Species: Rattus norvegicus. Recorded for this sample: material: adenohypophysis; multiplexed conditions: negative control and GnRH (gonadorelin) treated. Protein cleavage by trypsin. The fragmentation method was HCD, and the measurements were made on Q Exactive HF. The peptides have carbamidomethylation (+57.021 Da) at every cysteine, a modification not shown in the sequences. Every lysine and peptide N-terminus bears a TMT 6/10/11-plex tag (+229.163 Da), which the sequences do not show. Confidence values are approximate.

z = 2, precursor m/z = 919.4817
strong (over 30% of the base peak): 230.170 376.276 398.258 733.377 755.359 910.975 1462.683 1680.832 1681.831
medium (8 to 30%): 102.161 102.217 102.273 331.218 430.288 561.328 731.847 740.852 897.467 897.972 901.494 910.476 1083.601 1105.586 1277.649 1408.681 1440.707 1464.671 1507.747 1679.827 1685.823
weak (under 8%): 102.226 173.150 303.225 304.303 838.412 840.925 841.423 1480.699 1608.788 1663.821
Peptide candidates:
- TVMGDFAQFVDK, carrying a sodium ion in place of a proton (+21.982 Da) at an undetermined site - uncertain, 40%
- other - uncertain, 60%
Neutral mass: 1836.949 Da
Fragment assignments: y1 (376.276), y7 (1105.586), y9 (1277.649), y10 (1408.681), y11 (1507.747), b1 (331.218), b2 (430.288), b3 (561.328), b5 (733.377), b11 (1462.683), a1 (303.225), parent-H2O++ (910.476), parent-NH3++ (910.975), tag ion (230.170)